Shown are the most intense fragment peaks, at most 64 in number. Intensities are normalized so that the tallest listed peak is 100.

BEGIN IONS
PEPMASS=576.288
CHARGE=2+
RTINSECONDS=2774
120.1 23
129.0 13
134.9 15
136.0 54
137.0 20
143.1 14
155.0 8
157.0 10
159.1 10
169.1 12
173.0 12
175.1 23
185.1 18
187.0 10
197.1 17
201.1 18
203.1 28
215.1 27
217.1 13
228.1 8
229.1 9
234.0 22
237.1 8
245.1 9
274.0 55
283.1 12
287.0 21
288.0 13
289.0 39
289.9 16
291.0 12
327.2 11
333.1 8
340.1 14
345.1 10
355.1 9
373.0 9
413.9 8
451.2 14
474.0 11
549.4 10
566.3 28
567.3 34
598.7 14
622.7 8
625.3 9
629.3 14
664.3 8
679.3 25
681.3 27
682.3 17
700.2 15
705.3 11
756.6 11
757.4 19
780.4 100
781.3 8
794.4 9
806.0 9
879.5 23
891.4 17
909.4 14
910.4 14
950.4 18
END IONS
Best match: ELDINSFGTR
Posterior probability: 0.90
PTMs: none
Calculated monoisotopic mass: 1150.5619 Da
Share of listed intensity explained: 16%
Cleavages seen: 5 of 9
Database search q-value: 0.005
Protein: BEM1-interacting protein 2 (BOI2, P39969)
Location: 308-317
Organism: Saccharomyces cerevisiae
Precursor neutral mass: 1150.561 Da
Residues whose order the peaks leave open: E1-L2, N5-F7, G8-T9
Assignments:
y(1)+	175.1
y(3)+	333.1
y(6)+	681.3
y(7)+	794.4
y(8)+	909.4
y(1)-H2O+	157.0
y(6)-NH3+	664.3
y(8)-H2O+	891.4
b(3)-H2O+	340.1
a(2)+	215.1
imm. F	120.1

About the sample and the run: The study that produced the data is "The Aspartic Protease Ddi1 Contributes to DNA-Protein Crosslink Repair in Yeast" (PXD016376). Species: Saccharomyces cerevisiae. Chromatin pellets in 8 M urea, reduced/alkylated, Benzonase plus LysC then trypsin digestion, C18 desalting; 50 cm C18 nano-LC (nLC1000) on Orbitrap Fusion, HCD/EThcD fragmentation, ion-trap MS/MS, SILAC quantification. Conditions of this sample: material: chromatin fraction. The proteins had been digested by trypsin. Run on Orbitrap Fusion, fragmented with HCD. MS2 resolution: low (0.5 m/z tolerance).